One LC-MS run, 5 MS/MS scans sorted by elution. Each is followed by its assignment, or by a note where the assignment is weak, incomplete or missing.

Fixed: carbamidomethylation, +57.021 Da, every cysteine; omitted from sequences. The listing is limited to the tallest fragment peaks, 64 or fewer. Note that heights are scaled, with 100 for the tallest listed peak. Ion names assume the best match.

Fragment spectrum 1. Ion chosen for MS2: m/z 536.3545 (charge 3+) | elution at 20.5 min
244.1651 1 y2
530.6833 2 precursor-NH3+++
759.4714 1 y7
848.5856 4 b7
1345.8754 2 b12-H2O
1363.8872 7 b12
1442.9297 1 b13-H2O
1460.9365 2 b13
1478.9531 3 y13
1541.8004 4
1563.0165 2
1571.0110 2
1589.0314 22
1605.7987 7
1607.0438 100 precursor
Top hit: KIRKPPKSKKATPK, 90%
Mods: none
Intensity explained: 77%
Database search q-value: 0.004
Protein: Ribonuclease P protein subunit p38 (RPP38, P78345)

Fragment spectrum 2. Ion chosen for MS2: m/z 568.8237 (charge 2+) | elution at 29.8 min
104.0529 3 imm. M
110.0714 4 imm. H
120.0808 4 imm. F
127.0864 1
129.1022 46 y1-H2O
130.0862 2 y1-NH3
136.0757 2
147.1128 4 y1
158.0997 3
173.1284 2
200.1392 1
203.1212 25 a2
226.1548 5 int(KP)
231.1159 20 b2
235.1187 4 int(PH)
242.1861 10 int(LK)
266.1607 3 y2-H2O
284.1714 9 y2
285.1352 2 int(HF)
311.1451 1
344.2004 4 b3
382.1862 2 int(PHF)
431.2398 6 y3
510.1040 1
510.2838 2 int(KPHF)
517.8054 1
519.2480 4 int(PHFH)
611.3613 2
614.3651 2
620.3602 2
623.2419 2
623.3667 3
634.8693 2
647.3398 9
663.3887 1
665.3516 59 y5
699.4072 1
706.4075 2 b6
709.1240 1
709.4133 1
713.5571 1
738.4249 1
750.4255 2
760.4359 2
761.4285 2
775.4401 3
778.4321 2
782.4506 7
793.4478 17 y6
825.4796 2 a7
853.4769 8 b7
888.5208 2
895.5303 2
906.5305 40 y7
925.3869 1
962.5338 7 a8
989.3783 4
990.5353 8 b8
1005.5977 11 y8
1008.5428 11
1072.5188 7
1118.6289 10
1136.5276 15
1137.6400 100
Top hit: MVLKPHFHK, 99%
Mods: none
Intensity explained: 60%
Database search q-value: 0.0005
Protein: Large ribosomal subunit protein eL13 (RPL13, P26373)

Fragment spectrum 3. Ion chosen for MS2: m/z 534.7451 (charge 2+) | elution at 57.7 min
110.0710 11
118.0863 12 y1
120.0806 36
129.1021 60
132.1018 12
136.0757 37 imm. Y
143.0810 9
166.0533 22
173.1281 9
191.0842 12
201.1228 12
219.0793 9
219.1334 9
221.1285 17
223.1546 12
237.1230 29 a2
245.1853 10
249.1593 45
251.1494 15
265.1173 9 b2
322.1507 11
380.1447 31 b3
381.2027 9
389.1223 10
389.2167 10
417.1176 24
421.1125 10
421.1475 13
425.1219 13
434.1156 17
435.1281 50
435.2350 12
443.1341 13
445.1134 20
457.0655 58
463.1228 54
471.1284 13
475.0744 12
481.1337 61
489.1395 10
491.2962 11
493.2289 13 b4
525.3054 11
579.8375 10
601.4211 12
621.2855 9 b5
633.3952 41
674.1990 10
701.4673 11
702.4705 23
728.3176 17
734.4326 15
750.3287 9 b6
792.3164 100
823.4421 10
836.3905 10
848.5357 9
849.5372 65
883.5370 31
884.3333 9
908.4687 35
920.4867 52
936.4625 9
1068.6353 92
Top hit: TYDLQESNV, 85%
Mods: none
Intensity explained: 10%
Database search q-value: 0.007
Likely interfering peptide: SPHIPYKLL [z=2] - y1 132.1018, y2 245.1853, b3 322.1507, b4 435.2350, y5 633.3952, b7 823.4421, y7 883.5370

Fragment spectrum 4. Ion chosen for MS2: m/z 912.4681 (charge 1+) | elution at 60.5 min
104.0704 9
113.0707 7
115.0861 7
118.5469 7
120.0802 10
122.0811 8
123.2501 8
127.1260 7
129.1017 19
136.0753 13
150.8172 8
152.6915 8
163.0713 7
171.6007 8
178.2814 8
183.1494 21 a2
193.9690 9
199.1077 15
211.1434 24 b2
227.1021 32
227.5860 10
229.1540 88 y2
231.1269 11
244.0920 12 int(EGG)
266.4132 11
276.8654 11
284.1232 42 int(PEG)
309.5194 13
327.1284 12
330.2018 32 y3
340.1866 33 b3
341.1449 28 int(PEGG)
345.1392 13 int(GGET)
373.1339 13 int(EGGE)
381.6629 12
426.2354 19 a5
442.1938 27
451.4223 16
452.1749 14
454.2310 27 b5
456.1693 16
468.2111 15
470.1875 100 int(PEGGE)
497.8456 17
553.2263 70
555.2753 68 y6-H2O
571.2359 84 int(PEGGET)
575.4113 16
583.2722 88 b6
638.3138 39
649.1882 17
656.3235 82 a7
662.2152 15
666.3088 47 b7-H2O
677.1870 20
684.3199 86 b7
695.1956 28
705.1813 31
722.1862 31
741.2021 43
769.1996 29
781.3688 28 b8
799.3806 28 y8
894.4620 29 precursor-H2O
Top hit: LPEGGETPL, 75%; alternatively LPEGGETPI, 20%
The sequence fits with Ile and with Leu.

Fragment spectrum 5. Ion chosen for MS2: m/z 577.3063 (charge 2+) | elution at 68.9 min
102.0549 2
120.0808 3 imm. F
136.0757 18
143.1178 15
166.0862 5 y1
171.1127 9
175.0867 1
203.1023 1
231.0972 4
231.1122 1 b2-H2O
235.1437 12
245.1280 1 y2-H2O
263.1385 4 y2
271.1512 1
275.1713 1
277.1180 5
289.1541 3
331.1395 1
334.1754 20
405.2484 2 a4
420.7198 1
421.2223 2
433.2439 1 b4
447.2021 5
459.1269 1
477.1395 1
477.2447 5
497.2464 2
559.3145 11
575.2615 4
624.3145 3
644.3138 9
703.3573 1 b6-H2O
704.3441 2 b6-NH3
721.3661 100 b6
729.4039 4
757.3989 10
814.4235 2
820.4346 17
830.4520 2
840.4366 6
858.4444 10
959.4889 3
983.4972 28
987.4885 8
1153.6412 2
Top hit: TFLAKCLGPF, 90%
Mods: only the fixed ones
Intensity explained: 35%
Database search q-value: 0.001
Protein: Glycogen debranching enzyme (AGL, P35573)

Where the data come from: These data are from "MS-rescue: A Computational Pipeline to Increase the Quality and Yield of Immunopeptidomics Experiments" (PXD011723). Sample organism: Homo sapiens. Sample conditions: strain: Jurkat; material: cells; health: T-cell acute lymphoblastic leukemia; treatment: lysis with Triton X-100; dose: 0.113% (w/v); detergent concentration: high relative to critical micelle concentration; extract: HLA class I immunoprecipitation (W6/32); fraction: pooled odd fractions. Sample preparation did not include digestion with a protease. Instrument used: Orbitrap Fusion Lumos.